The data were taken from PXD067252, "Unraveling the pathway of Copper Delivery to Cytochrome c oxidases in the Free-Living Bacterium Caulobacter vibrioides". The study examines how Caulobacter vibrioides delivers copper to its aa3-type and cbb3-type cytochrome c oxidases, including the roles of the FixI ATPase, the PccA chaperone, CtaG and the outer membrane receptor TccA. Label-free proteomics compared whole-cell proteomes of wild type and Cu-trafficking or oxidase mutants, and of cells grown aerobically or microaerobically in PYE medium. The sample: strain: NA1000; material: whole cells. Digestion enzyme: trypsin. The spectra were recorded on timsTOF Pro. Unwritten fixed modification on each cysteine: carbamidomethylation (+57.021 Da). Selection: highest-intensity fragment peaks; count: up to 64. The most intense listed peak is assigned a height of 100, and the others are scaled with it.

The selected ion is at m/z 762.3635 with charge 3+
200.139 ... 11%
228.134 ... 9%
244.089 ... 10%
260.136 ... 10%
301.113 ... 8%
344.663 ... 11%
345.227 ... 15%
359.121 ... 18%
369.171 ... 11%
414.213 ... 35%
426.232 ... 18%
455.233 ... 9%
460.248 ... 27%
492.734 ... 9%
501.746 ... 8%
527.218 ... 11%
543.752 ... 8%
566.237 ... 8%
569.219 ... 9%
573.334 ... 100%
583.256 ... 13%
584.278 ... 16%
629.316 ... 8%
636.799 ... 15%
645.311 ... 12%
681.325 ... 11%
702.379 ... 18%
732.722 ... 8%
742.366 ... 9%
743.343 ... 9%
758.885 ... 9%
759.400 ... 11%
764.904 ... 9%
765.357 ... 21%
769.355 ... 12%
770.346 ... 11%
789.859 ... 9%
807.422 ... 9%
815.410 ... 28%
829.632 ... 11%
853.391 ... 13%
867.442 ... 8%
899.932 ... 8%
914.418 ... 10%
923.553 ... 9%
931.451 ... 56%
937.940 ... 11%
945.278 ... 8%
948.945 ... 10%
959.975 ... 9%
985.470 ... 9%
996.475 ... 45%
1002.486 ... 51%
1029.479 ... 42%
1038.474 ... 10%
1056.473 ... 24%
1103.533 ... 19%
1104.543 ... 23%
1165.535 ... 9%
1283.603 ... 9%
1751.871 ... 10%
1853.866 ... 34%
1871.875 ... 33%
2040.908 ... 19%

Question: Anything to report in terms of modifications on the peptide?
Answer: None.

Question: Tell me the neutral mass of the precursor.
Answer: It is 2284.069 Da, since (m/z − 1.00728) × 3 gives that value.

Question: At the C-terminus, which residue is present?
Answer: Arginine [R].

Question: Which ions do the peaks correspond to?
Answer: 345.227 -> y3 +GLR, 460.248 -> y4 +D, 573.334 -> y5 +I, 702.379 -> y6 +E, 931.451 -> y8 +DN, 1002.486 -> y9 +A, 501.746 -> y9^2, 1103.533 -> y10 +T, 645.311 -> y11^2 +W, 1871.875 -> y16, 1029.479 -> y17^2 +W, 228.134 -> b2 +NI, 414.213 -> b3 +W, 867.442 -> b7, 996.475 -> b8 +E, 1283.603 -> b10 +WT, 914.418 -> y8-17, 985.470 -> y9-17, 492.734 -> y9-18^2, 543.752 -> y10-17^2, 636.799 -> y11-17^2, 1853.866 -> y16-18, 2040.908 -> y17-17, 1165.535 -> b9-17, 200.139 -> a2, 301.113 -> internal-ADN, 359.121 -> internal-DNE, 769.355 -> internal-PQDLEW, 1104.543 -> y10+i

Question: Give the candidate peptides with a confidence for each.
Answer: NIWPQDLEWTADNEIDGLR
Estimated confidence: secure, 99%

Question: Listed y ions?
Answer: y3, y4, y5, y6, y8, y9, y10, y11, y16 and y17.

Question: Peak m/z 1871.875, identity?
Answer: Assignment for m/z 1871.875: y16, i.e. the last 16 residues (PQDLEWTADNEIDGLR), charge 1+.